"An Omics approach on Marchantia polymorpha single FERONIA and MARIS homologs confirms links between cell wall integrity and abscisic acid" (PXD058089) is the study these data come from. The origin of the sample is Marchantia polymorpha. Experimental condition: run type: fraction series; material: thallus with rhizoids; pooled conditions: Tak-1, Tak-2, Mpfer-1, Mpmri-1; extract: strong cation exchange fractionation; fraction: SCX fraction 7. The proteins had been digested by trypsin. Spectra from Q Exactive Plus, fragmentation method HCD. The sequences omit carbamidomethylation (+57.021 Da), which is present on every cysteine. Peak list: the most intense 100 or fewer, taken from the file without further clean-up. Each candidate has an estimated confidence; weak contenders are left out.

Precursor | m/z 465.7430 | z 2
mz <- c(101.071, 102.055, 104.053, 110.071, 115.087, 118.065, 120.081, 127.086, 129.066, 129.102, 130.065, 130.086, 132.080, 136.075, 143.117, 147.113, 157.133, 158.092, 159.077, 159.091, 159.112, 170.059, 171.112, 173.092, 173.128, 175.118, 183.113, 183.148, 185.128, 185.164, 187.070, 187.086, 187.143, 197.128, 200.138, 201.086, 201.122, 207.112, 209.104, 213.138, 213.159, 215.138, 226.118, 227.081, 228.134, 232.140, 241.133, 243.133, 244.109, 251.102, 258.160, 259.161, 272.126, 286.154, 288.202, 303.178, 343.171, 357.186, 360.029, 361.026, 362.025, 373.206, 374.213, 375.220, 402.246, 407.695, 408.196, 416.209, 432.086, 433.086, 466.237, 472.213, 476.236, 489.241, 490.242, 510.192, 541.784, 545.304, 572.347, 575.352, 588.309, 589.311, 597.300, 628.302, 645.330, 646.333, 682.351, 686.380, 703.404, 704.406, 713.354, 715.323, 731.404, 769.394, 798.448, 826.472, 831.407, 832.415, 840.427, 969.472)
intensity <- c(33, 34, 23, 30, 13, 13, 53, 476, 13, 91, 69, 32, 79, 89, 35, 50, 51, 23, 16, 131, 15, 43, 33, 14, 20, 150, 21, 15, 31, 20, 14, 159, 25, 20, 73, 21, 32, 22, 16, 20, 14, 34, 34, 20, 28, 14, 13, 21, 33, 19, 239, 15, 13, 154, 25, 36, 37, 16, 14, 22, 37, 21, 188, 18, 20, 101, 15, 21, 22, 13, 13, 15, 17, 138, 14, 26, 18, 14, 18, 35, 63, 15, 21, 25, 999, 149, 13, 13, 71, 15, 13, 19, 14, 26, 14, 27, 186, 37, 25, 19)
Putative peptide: VWGVDAQR, firm
PTMs: none | Formula: C41H63N13O12 | Mass error: -0.5 ppm | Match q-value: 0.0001 | Protein: THIF-type NAD/FAD binding fold domain-containing protein (AXG93_1617s1380, A0A176W7Q2) | Location: 27-34 | Protein's organism: Marchantia polymorpha
Fragment ions: imm(Q) 101.071; y1-NH3+ 158.092; internal-DA-CO 159.077; imm(W) 159.091; y1+ 175.118; internal-DA 187.070; internal-WG 244.109; a2+ 258.160; a2+ isotope 259.161; internal-GVD 272.126; b2+ 286.154; y2+ 303.178; b3+ 343.171; y3-NH3+ 357.186; y3+ 374.213; y3+ isotope 375.220; y7-NH3++ 407.695; y7-NH3++ isotope 408.196; y7++ 416.209; y4-NH3+ 472.213; y4+ 489.241; y4+ isotope 490.242; y5+ 588.309; y5+ isotope 589.311; b6+ 628.302; y6+ 645.330; y6+ isotope 646.333; y7+ 831.407; y7+ isotope 832.415
Probable co-eluting peptide: LAELEASHEQLR, 3+, precursor 465.91. Ions: b2+ 185.128; y2+ 288.202; y4+ 545.304; y6+ 769.394; y7+ 840.427; y8+ 969.472